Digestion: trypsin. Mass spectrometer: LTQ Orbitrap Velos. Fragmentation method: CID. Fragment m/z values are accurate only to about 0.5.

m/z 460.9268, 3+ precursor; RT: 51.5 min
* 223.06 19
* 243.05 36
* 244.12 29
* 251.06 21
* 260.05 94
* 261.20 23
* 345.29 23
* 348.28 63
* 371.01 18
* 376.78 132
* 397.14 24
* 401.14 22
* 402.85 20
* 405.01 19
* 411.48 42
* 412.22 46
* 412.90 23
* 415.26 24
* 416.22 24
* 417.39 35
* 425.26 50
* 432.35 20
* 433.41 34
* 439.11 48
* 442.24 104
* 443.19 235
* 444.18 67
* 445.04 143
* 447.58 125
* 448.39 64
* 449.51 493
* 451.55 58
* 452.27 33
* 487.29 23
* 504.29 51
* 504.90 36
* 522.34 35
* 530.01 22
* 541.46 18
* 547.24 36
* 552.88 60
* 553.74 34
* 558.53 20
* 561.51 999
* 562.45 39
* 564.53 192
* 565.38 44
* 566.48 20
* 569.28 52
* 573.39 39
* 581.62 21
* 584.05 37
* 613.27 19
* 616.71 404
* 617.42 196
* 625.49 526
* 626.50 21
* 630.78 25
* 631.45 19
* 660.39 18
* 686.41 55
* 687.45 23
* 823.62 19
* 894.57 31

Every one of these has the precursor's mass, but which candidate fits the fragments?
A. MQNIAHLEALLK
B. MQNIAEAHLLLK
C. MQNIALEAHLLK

Answer: A
Totals of matched b and y ions: 18 for A, 15 for B and 13 for C.

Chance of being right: 99%
Ions assigned:
561.51	y10 2+ or b10 2+
625.49	y11 2+
447.58	y8 2+
260.05	y2 or b2
348.28	b6 2+
686.41	y6
504.29	y9 2+
412.22	y7 2+
573.39	y5
894.57	y8
487.29	b4
687.45	y6 isotope